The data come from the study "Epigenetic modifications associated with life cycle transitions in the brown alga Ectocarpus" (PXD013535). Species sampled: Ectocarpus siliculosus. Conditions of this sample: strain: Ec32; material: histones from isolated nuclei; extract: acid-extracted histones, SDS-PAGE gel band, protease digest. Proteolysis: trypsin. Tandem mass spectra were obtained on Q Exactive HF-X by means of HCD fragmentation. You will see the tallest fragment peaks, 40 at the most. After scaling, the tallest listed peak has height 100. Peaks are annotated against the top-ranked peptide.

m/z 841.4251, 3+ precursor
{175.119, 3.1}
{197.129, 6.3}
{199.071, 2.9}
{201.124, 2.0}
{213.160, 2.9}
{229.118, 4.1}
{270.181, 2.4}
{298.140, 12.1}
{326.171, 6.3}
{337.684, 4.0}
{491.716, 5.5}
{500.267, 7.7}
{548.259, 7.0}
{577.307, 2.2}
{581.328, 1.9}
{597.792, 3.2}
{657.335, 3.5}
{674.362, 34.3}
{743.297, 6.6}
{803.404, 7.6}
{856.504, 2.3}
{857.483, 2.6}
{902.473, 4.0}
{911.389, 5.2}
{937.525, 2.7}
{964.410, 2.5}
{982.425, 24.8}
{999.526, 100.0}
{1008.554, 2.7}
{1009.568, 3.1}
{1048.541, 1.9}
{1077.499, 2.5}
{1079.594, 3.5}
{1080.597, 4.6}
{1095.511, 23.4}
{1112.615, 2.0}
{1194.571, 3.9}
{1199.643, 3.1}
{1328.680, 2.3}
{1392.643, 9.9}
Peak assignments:
y1 175.12
internal-PV 197.13
internal-SI 201.12
internal-IV 213.16
internal-VE 229.12
internal-PVE 326.17
y6++ 337.68
y9++ 500.27
y5 577.31
internal-PAAIVE 581.33
y6-NH3 657.34
y6 674.36
b7 743.30
y7 803.40
y8 902.47
b9 911.39
b10-H2O 964.41
b10 982.43
y9 999.53
b11-H2O 1077.50
b11 1095.51
y10 1112.62
b12 1194.57
y11 1199.64
y12 1328.68
b14-H2O 1392.64
Ranked matches:
* WGPTEGDPAAIVESIPVEPPTGFR, firm, 99%
Monoisotopic mass: 2521.2489 Da; Precursor mass error: +1.8 ppm; Bond coverage: 13 of 23; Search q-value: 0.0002; Protein: non-specific serine/threonine protein kinase (Esi_0060_0082, D8LQT3); Protein positions: 247-270; Measured neutral mass: 2521.253 Da; Residues whose order the peaks leave open: W1-D7, P8-A9, P20-F23